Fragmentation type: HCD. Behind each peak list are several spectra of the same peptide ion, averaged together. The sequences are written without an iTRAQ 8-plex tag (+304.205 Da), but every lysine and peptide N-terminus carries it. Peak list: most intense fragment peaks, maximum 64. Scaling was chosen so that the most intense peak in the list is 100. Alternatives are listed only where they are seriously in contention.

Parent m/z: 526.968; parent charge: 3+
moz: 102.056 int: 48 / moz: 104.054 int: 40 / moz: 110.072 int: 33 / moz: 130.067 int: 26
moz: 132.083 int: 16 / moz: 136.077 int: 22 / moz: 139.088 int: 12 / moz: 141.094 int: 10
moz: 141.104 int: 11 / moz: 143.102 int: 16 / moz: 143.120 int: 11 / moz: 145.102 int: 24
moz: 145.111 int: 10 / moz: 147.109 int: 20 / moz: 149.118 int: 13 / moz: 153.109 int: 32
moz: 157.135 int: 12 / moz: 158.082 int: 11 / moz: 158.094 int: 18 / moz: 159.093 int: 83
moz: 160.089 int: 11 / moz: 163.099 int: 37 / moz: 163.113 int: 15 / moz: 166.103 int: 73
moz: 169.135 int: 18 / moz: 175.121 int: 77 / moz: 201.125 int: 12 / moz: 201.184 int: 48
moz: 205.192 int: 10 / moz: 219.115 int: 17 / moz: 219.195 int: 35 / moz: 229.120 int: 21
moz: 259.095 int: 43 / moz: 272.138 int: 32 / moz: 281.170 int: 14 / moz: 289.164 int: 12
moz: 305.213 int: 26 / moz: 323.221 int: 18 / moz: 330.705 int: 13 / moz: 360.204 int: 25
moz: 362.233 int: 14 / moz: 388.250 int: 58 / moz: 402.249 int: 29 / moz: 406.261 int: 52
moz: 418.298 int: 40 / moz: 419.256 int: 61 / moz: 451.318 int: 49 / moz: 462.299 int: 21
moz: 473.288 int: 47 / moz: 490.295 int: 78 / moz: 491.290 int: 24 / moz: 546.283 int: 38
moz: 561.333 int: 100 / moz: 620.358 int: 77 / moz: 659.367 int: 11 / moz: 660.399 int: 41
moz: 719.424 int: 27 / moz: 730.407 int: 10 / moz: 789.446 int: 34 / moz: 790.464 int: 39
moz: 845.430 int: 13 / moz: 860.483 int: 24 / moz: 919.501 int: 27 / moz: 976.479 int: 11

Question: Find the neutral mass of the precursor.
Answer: Taking the proton mass 1.00728 off the m/z and then multiplying by 3 gives 1577.882 Da.

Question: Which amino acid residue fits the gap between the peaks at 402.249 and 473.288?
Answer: Gap of 71.039 observed, consistent with residue mass 71.037 for alanine (A).

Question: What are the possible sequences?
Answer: NAAVEAVFALNR (0.99)

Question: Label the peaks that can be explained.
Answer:
175.121: y(1)
289.164: y(2)
402.249: y(3)
473.288: y(4)
620.358: y(5)
719.424: y(6)
790.464: y(7)
919.501: y(8)
419.256: b(1)
490.295: b(2)
561.333: b(3)
660.399: b(4)
789.446: b(5)
860.483: b(6)
158.094: y(1)-NH3
272.138: y(2)-NH3
462.299: a(2)
102.056: E immonium
305.213: intact tag
491.290: b(2)+i

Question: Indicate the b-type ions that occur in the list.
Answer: b1, b2, b3, b4, b5 and b6.

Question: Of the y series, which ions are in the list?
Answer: y1, y2, y3, y4, y5, y6, y7 and y8.

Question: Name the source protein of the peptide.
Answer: Lactaldehyde reductase (fucO, P0A9S1), residues 320 to 331.

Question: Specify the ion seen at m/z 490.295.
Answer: m/z 490.295: b(2), the first 2 residues (NA), charge 1+.